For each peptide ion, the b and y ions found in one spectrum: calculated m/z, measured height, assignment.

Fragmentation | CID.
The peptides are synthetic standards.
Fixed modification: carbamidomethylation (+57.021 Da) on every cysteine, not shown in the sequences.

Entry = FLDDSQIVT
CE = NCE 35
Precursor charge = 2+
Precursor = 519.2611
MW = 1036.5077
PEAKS
219.134 | 109 "y2"; 261.160 | 127 "b2"; 332.218 | 91 "y3"; 376.187 | 36 "b3"; 460.277 | 563 "y4"
491.214 | 999 "b4"; 547.309 | 18 "y5"; 578.246 | 164 "b5"; 662.336 | 55 "y6"; 706.304 | 164 "b6"
777.362 | 109 "y7"; 819.388 | 254 "b7"; 918.457 | 654 "b8"
//

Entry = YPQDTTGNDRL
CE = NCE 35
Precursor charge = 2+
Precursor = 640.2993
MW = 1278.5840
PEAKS
261.123 | 50 "b2"; 288.203 | 90 "y2"; 389.182 | 30 "b3"; 403.230 | 50 "y3"; 504.209 | 120 "b4"
510.241 | 60 "y9^2+"; 517.273 | 50 "y4"; 558.768 | 999 "y10^2+"; 574.294 | 250 "y5"; 574.752 | 60 "b10^2+"
605.257 | 50 "b5"; 675.342 | 180 "y6"; 706.304 | 20 "b6"; 776.390 | 250 "y7"; 891.417 | 240 "y8"
992.396 | 50 "b9"; 1019.475 | 190 "y9"; 1116.528 | 20 "y10"
//

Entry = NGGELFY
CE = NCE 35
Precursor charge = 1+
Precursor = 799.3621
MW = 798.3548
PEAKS
329.150 | 20 "y2"; 358.136 | 140 "b4"; 442.234 | 60 "y3"; 471.220 | 290 "b5"; 571.276 | 20 "y4"
618.288 | 999 "b6"; 628.298 | 20 "y5"; 685.319 | 20 "y6"
//

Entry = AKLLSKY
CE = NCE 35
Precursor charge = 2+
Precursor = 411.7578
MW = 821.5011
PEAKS
182.081 | 180 "y1"; 200.139 | 340 "b2"; 310.176 | 50 "y2"; 312.192 | 10 "y5^2+"; 313.223 | 130 "b3"
321.221 | 20 "b6^2+"; 376.239 | 130 "y6^2+"; 397.208 | 220 "y3"; 426.307 | 80 "b4"; 510.292 | 390 "y4"
513.340 | 40 "b5"; 623.376 | 999 "y5"; 641.434 | 260 "b6"
//

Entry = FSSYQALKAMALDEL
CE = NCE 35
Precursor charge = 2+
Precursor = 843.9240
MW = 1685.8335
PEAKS
261.145 | 30 "y2"; 376.171 | 170 "y3"; 463.243 | 10 "b8^2+"; 485.203 | 20 "b4"; 489.255 | 100 "y4"
502.278 | 10 "y9^2+"; 560.293 | 250 "y5"; 564.281 | 80 "b10^2+"; 599.800 | 170 "b11^2+"; 601.826 | 60 "y11^2+"
613.262 | 30 "b5"; 656.342 | 230 "b12^2+"; 683.358 | 20 "y12^2+"; 684.299 | 30 "b6"; 691.333 | 120 "y6"
713.855 | 509 "b13^2+"; 726.874 | 50 "y13^2+"; 770.390 | 60 "y14^2+"; 778.377 | 999 "b14^2+"; 797.383 | 40 "b7"
890.465 | 10 "y8"; 925.478 | 10 "b8"; 996.515 | 20 "b9"; 1127.555 | 759 "b10"; 1198.593 | 420 "b11"
1202.645 | 30 "y11"; 1311.677 | 749 "b12"; 1426.703 | 240 "b13"
//

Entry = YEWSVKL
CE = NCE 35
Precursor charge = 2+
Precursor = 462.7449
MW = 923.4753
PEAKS
132.102 | 10 "y1"; 260.197 | 70 "y2"; 293.113 | 539 "b2"; 316.692 | 10 "y5^2+"; 359.265 | 40 "y3"
397.198 | 90 "b6^2+"; 446.297 | 170 "y4"; 479.193 | 50 "b3"; 566.225 | 40 "b4"; 632.377 | 999 "y5"
665.293 | 100 "b5"; 761.419 | 50 "y6"; 793.388 | 70 "b6"
//